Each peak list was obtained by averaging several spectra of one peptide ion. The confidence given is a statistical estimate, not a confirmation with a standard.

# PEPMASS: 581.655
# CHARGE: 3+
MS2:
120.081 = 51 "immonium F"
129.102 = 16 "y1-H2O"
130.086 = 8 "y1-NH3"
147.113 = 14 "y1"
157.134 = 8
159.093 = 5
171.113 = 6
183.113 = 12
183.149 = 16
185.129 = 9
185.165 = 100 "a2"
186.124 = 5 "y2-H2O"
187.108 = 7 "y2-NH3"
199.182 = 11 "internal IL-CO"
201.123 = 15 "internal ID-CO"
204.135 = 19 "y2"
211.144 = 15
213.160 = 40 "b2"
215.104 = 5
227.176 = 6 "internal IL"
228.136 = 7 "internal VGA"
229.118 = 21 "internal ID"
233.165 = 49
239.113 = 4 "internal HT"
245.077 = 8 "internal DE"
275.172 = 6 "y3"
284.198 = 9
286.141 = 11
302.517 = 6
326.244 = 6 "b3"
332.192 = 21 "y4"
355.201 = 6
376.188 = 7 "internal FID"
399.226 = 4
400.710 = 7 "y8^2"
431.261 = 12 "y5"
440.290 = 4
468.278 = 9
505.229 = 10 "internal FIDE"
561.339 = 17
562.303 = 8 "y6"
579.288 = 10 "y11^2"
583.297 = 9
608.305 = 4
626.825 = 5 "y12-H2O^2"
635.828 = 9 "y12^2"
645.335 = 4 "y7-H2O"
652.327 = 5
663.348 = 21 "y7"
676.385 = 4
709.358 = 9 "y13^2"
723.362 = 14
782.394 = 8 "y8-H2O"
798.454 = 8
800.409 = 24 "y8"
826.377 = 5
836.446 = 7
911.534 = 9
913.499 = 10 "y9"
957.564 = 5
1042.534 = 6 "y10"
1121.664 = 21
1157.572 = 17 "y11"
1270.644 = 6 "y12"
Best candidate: VILFIDELHTMVGAGK 99%
Modified residues: none
Explained intensity: 65%
Bonds covered: 14 of 15
Taxon: Escherichia coli
Order taken from the database: V1-I2

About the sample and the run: This sample is of Escherichia coli origin. Spectra were acquired by HCD fragmentation.